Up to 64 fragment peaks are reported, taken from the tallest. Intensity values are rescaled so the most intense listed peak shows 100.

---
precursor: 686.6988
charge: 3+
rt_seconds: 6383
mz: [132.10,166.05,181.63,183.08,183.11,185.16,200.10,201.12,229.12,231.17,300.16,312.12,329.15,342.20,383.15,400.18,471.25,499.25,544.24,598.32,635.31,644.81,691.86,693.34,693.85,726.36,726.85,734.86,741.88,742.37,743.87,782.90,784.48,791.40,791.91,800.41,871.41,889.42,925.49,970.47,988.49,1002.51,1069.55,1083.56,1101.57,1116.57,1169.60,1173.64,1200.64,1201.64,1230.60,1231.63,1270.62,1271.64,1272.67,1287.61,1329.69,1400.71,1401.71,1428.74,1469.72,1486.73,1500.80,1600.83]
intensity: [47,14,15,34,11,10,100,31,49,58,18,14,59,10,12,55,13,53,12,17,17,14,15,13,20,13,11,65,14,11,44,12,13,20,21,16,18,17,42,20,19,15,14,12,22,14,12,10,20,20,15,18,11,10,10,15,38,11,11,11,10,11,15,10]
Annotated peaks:
132.10  y1 +L
231.17  y2 +V
200.10  b2 +AQ
329.15  b3 +E
400.18  b4 +A
499.25  b5 +V
598.32  b6 +V
925.49  b9 +NGR
1169.60  b11 +PF
693.34  b13^2 +SE
1486.73  b14 +T
743.87  b14^2
800.41  b15^2 +L
342.20  y3-H2O
183.08  b2-NH3
312.12  b3-NH3
383.15  b4-NH3
734.86  b14-H2O^2
791.40  b15-H2O^2
471.25  a5
201.12  VE-CO internal
229.12  VE internal
300.16  EAV internal
693.85  b13^2 13C
791.91  b15-H2O^2 13C
Assignment: AQEAVVNGRPFSETLVEVL (0.99)
Elemental formula: C91H148N24O30 | Measured neutral mass: 2057.075 Da | Peptide ends: one end was not made by the enzyme | Residues the ladder does not order: A1-Q2, N7-R9, P10-F11, S12-E13, V16-E17

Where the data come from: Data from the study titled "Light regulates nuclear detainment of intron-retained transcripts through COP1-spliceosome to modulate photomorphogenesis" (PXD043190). Taxon: Arabidopsis thaliana. The protein sample was treated with trypsin for digestion. Spectra were acquired by HCD fragmentation; the instrument was Orbitrap Fusion.